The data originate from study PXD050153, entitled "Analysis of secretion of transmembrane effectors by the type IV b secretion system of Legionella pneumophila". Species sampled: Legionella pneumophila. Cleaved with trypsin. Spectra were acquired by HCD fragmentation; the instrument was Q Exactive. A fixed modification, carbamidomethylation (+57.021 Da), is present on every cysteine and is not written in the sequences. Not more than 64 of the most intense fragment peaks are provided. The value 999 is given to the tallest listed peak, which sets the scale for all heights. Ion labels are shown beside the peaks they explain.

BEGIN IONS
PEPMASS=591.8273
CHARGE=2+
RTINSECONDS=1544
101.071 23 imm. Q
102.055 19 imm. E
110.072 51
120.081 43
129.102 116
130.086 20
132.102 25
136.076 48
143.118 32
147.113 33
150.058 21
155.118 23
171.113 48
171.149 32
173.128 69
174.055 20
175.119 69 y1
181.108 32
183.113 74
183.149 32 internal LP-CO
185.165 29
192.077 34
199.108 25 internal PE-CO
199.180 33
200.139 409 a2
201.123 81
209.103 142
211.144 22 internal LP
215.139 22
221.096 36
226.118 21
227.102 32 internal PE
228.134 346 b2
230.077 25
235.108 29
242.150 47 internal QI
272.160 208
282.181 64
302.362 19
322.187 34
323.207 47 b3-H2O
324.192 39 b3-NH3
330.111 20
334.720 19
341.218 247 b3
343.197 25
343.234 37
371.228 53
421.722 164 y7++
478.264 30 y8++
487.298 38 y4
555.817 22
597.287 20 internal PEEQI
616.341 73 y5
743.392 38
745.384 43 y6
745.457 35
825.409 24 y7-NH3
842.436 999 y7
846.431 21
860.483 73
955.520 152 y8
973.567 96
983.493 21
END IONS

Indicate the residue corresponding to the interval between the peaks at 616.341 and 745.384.
The match is glutamate (E): gap 129.043, residue mass 129.043.

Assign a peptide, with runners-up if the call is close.
NLLPEEQIAR
Probability correct: 0.99